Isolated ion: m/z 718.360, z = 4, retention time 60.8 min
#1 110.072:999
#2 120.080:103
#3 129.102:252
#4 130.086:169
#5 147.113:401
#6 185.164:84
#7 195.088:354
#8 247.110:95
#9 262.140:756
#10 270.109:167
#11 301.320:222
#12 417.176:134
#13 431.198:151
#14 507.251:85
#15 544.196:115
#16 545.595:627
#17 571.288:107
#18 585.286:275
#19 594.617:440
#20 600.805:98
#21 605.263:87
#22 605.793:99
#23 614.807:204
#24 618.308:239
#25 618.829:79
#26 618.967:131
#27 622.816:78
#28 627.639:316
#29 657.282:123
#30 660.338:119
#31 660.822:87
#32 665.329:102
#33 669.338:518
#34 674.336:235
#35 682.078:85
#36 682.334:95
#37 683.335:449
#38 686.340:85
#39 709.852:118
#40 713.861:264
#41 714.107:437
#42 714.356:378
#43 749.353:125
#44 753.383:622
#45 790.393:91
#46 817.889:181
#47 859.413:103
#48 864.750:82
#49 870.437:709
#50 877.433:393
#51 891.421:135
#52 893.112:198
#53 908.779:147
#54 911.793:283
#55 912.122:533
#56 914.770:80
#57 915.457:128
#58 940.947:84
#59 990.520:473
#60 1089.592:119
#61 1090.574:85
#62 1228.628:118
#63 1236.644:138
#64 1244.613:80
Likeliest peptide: HGSFLVRESQSHPGDFVLSVRTGDDK (0.99)
Mods: none
Elemental formula: C124H192N38O41
Explained intensity: 75%
Backbone bonds with an ion: 13 of 25
Protein match: Tyrosine-protein phosphatase non-receptor type 11 (Ptpn11, P35235)
Protein's organism: Mus musculus
Residues whose order the peaks leave open: S3-Q10, P13-G14, V20-D24
Labelled peaks:
#1 110.072:999 "immonium H"
#2 120.080:103 "immonium F"
#3 129.102:252 "y1-H2O"
#4 130.086:169 "y1-NH3"
#5 147.113:401 "y1"
#6 185.164:84 "n/a"
#7 195.088:354 "b2"
#8 247.110:95 "n/a"
#9 262.140:756 "y2"
#10 270.109:167 "internal PGD"
#11 301.320:222 "n/a"
#12 417.176:134 "internal PGDF"
#13 431.198:151 "n/a"
#14 507.251:85 "b14^3"
#15 544.196:115 "n/a"
#16 545.595:627 "b15^3"
#17 571.288:107 "b10^2"
#18 585.286:275 "n/a"
#19 594.617:440 "b16^3"
#20 600.805:98 "n/a"
#21 605.263:87 "n/a"
#22 605.793:99 "b11-H2O^2"
#23 614.807:204 "b11^2"
#24 618.308:239 "n/a"
#25 618.829:79 "y11^2"
#26 618.967:131 "n/a"
#27 622.816:78 "n/a"
#28 627.639:316 "b17^3"
#29 657.282:123 "n/a"
#30 660.338:119 "n/a"
#31 660.822:87 "n/a"
#32 665.329:102 "b18^3"
#33 669.338:518 "n/a"
#34 674.336:235 "b12-H2O^2"
#35 682.078:85 "n/a"
#36 682.334:95 "n/a"
#37 683.335:449 "b12^2"
#38 686.340:85 "n/a"
#39 709.852:118 "n/a"
#40 713.861:264 "prec-H2O^4"
#41 714.107:437 "prec-NH3^4"
#42 714.356:378 "prec-NH3^4 iso1"
#43 749.353:125 "n/a"
#44 753.383:622 "y14^2"
#45 790.393:91 "y7"
#46 817.889:181 "b15^2"
#47 859.413:103 "y8-H2O"
#48 864.750:82 "n/a"
#49 870.437:709 "b24^3"
#50 877.433:393 "y8"
#51 891.421:135 "b16^2"
#52 893.112:198 "n/a"
#53 908.779:147 "b25^3"
#54 911.793:283 "y25^3"
#55 912.122:533 "y25^3 iso1"
#56 914.770:80 "n/a"
#57 915.457:128 "n/a"
#58 940.947:84 "b17^2"
#59 990.520:473 "y9"
#60 1089.592:119 "y10"
#61 1090.574:85 "n/a"
#62 1228.628:118 "n/a"
#63 1236.644:138 "y11"
#64 1244.613:80 "n/a"

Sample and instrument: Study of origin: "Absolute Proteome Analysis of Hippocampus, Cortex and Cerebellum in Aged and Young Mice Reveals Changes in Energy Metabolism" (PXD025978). Source species: Mus musculus. Recorded for this sample: strain: C57BL/10J; extract: SDS lysate, MED FASP LysC and trypsin digest. Protease: trypsin. The mass spectrometer used was Q Exactive HF, with HCD as the fragmentation method.